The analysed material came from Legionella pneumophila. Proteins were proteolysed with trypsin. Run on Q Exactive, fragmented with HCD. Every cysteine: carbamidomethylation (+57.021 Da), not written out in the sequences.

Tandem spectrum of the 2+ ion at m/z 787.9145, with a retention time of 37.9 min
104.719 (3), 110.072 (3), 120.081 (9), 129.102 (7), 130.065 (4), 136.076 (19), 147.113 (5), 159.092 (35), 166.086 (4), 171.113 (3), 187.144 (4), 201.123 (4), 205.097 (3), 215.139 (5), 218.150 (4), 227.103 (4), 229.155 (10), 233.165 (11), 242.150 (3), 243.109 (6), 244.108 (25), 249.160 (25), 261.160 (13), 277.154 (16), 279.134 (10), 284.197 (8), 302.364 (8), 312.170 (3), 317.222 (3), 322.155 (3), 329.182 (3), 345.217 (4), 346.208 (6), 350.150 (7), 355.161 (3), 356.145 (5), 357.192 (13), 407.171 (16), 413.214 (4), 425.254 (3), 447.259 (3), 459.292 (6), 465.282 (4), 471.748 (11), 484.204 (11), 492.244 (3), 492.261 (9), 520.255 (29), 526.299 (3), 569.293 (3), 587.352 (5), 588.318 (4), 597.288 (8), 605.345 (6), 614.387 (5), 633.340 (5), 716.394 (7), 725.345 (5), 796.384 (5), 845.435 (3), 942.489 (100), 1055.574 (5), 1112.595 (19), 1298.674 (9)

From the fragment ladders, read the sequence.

Since the precursor at m/z 787.9145 has charge 2+, its neutral mass is 1573.814 Da.

y series from the C-terminal end, starting value H2O + H+ (19.018):
y1 147.113: +128.095 = K
y2 218.150: +71.037 = A
y3 346.208: +128.058 = Q
y4 459.292: +113.084 = L/I
y5 587.352: +128.060 = Q
y6 716.394: +129.042 = E
y7 845.435: +129.041 = E
y8 942.489: +97.054 = P
y9 1055.574: +113.085 = L/I
y10 1112.595: +57.021 = G
y11 1298.674: +186.079 = W
From: last y ion; to: whole peptide (MH+); difference: 276.15 = maybe L/I + Y; order not shown

b ladder (N-terminus first), start = proton (1.007):
b2 277.154: +276.147 = maybe L/I + Y; order not shown
b4 520.255: +243.101 = maybe D + Q, or E + N, or G + W; order not shown
b5 633.340: +113.085 = L/I

Reading, N- to C-terminus: (276.147 Da)WGLPEEQLQAK (unresolved stretches are given as masses). Leu and Ile weigh the same, so both are written L.

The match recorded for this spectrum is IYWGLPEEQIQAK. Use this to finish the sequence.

IY accounts for the 276.147 gap (calc. 276.147).
The peptide's calculated mass is 1573.814 Da.

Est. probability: 0.99
Fragment matches:
942.489	y8
159.092	imm(W)
520.255	b4
244.108	int(WG)
249.160	a2
136.076	imm(Y)
1112.595	y10
407.171	int(YWG)
277.154	b2
357.192	int(WGL)
471.748	y8^2
484.204	int(PEEQ)
1298.674	y11
492.261	a4
597.288	int(PEEQI)
350.150	int(YW)
716.394	y6
129.102	y1-18
605.345	a5
346.208	y3
459.292	y4
725.345	int(PEEQIQ)
1055.574	y9
587.352	y5
147.113	y1
633.340	b5
356.145	int(PEE)
201.123	y2-17
218.150	y2
227.103	int(PE)
322.155	int(YW-28)
171.113	int(GL)
329.182	y3-17
242.150	int(QI)
845.435	y7